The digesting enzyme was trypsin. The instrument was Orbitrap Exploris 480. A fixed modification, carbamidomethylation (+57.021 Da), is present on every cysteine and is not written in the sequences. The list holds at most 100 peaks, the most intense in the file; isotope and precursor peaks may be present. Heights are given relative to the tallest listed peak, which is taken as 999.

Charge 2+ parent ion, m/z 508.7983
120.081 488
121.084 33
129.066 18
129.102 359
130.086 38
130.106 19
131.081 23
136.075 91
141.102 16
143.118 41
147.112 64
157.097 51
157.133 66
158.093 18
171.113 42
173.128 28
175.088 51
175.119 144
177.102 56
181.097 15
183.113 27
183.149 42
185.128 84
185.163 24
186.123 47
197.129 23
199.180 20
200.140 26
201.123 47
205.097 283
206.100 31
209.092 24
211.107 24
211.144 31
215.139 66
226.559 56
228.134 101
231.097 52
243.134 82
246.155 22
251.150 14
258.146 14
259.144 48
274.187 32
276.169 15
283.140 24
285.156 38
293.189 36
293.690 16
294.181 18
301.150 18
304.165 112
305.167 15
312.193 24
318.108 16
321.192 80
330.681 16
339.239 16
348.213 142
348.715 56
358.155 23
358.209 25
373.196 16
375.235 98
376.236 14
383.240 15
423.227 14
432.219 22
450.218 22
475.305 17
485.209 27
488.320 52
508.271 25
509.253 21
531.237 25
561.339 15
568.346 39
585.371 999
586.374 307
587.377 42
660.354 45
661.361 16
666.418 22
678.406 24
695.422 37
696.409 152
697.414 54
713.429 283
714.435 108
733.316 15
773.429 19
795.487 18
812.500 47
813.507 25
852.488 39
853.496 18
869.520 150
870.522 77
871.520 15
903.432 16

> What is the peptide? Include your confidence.
FGVQPITVR [confident, 99%]

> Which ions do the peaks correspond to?
120.08 [Imm-F], 121.08 [Imm-F M+1], 129.10 [int GV-CO], 130.11 [int GV-CO M+1], 157.10 [int GV], 158.09 [y1-NH3], 173.13 [int TV-CO], 175.12 [y1], 177.10 [a2], 183.11 [int TV-H2O], 183.15 [int PI-CO], 197.13 [int IT-H2O], 200.14 [int VQ-CO], 201.12 [int TV], 205.10 [b2], 206.10 [b2 M+1], 211.14 [int PI], 215.14 [int IT], 228.13 [int VQ], 274.19 [y2], 276.17 [a3], 285.16 [int GVQ], 293.19 [y5^2], 293.69 [y5^2 M+1], 294.18 [int PIT-H2O], 304.17 [b3], 305.17 [b3 M+1], 312.19 [int PIT], 348.21 [y6-H2O^2], 348.72 [y6-H2O^2 M+1], 358.21 [y3-NH3], 375.24 [y3], 376.24 [y3 M+1], 432.22 [b4], 488.32 [y4], 568.35 [y5-NH3], 585.37 [y5], 586.37 [y5 M+1], 587.38 [y5 M+2], 695.42 [y6-H2O], 696.41 [y6-NH3], 697.41 [y6-NH3 M+1], 713.43 [y6], 714.44 [y6 M+1], 812.50 [y7], 813.51 [y7 M+1], 852.49 [y8-NH3], 853.50 [y8-NH3 M+1], 869.52 [y8], 870.52 [y8 M+1], 871.52 [y8 M+2]

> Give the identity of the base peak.
For m/z 585.371, the assignment is y5: the last 5 residues (PITVR), charge 1+.

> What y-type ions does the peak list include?
y1, y2, y3, y4, y5, y6, y7 and y8.